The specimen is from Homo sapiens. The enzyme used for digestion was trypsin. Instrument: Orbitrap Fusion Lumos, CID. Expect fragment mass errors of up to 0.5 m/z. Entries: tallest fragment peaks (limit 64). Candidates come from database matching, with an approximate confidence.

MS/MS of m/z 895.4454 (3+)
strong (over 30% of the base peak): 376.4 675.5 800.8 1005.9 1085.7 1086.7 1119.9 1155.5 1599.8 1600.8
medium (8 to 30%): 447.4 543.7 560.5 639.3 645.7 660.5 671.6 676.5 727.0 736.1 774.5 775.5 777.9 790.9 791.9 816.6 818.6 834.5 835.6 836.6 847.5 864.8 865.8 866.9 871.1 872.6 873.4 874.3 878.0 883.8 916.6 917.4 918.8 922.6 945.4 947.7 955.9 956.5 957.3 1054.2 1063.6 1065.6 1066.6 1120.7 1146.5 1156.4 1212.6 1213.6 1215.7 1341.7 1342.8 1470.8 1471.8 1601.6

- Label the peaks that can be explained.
  376.4 is y1 +K[+229.1629], 447.4 is y2 +A, 560.5 is y3 +L, 675.5 is y4 +D, 774.5 is y5 +V, 1085.7 is y8 +PDV, 847.5 is b5, 1065.6 is b7 +SM, 1212.6 is b8 +F, 1341.7 is b9 +E, 671.6 is b9++, 1470.8 is b10 +E, 736.1 is b10++, 1599.8 is b11 +E, 800.8 is b11++, 955.9 is b14++ +PDV, 1005.9 is b15++ +V, 1119.9 is b17++ +DL, 1155.5 is b18++ +A, 916.6 is b6-H2O, 727.0 is b10-H2O++, 1054.2 is b16-H2O++, 676.5 is y4 isotope, 775.5 is y5 isotope, 917.4 is b6-H2O isotope, 1066.6 is b7 isotope, 1086.7 is y8 isotope, 1600.8 is b11 isotope

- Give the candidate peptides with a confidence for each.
  [+229.1629]-NM[+15.9949]IENSMFEEEPDVVDLAK[+229.1629] - highly likely, 90%; [+229.1629]-NMIENSM[+15.9949]FEEEPDVVDLAK[+229.1629] - less likely, 10%

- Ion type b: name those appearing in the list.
  b5, b7, b8, b9, b10, b11, b14, b15, b17 and b18.

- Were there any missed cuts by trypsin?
  The peptide contains none.

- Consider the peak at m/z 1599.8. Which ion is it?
  m/z 1599.8 is due to b11, that is, the first 11 residues (NMIENSMFEEE), charge 1+.

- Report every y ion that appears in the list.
  y1, y2, y3, y4, y5 and y8.